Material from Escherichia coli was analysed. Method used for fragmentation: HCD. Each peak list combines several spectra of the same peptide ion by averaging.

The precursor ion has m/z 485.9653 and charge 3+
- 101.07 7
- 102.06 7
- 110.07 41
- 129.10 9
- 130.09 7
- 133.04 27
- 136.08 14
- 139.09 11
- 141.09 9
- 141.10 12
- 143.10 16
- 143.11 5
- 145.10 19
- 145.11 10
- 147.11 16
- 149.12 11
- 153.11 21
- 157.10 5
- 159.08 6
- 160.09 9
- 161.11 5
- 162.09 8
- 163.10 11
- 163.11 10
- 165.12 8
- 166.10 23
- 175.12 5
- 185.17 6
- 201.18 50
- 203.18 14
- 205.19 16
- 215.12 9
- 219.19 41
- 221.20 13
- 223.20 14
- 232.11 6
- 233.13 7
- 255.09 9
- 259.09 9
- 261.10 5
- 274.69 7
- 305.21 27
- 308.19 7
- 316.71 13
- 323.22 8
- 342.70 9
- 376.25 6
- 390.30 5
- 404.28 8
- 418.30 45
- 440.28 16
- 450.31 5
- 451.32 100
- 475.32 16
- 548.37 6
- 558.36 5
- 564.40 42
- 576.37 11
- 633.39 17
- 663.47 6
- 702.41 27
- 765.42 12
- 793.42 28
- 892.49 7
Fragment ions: 133.04 immonium C(cam), 305.21 whole tag, 390.30 a1+, 418.30 b1+, 451.32 y1+, 475.32 b2+, 548.37 a3+, 558.36 b3-H2O+, 564.40 y2+, 576.37 b3+, 633.39 b4+, 663.47 y3+, 765.42 a5+, 793.42 b5+, 892.49 b6+
Rank 1: [iTRAQ8plex]-IGTGC[Carbamidomethyl]VIK[iTRAQ8plex]
Reliability: very strong
Modifications: an iTRAQ 8-plex tag on the N-terminus, carbamidomethylation on C5 and an iTRAQ 8-plex tag on K8
Molecular formula: C50[13C]14H114N16[15N]2O17S
Monoisotopic mass: 1454.8740 Da
Matched intensity: 37%
Bond coverage: 7 of 7
Protein's organism: Escherichia coli